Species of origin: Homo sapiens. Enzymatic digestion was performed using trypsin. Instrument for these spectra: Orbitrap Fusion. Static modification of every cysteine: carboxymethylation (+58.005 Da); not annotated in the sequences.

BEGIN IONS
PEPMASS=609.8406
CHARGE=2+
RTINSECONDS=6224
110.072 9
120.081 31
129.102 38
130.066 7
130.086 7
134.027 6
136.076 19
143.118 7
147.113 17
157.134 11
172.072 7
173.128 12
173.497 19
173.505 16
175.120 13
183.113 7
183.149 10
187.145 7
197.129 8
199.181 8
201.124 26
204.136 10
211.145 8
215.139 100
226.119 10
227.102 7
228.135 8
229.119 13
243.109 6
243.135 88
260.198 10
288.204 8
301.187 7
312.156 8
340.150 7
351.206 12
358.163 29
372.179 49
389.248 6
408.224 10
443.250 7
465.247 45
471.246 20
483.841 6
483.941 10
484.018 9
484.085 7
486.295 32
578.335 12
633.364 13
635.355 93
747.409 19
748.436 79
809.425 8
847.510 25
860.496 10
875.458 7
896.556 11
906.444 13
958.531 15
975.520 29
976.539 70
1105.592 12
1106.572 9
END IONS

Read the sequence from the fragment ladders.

The precursor m/z of 609.8406 at charge 2+ translates to a neutral mass of 1217.667 Da.

y series, C-terminal residue first, counted from water plus a proton (19.018):
y1 147.113: +128.095 = K
y2 204.136: +57.023 = G
y3 351.206: +147.070 = F
y4 408.224: +57.018 = G
y5 465.247: +57.023 = G
y6 578.335: +113.088 = L/I
y7 635.355: +57.020 = G
y8 748.436: +113.081 = L/I
y9 847.510: +99.074 = V
y10 976.539: +129.029 = E
y11 1105.592: +129.053 = E
Between the last y ion and the whole peptide (MH+): 113.08 = L/I

b series (read from the N-terminus; start 1.007, a proton):
b2 243.135: +242.128 = a mass that would fit E + L/I, or K + N
b3 372.179: +129.044 = E
b4 471.246: +99.067 = V

Matched to LEEVIGIGGFGK, 1217.666 Da calc. Caveat: nothing in these steps tells L from I.

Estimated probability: 99%
Annotation: 120.081 = immonium F, 129.102 = y1-H2O, 130.086 = y1-NH3, 147.113 = y1, 201.124 = EV-CO internal, 204.136 = y2, 215.139 = a2, 228.135 = GIG internal, 229.119 = EV internal, 243.135 = b2, 340.150 = EEV-H2O internal, 351.206 = y3, 358.163 = EEV internal, 372.179 = b3, 408.224 = y4, 443.250 = a4, 465.247 = y5, 471.246 = b4, 578.335 = y6, 635.355 = y7, 748.436 = y8, 847.510 = y9, 958.531 = y10-H2O, 976.539 = y10, 1105.592 = y11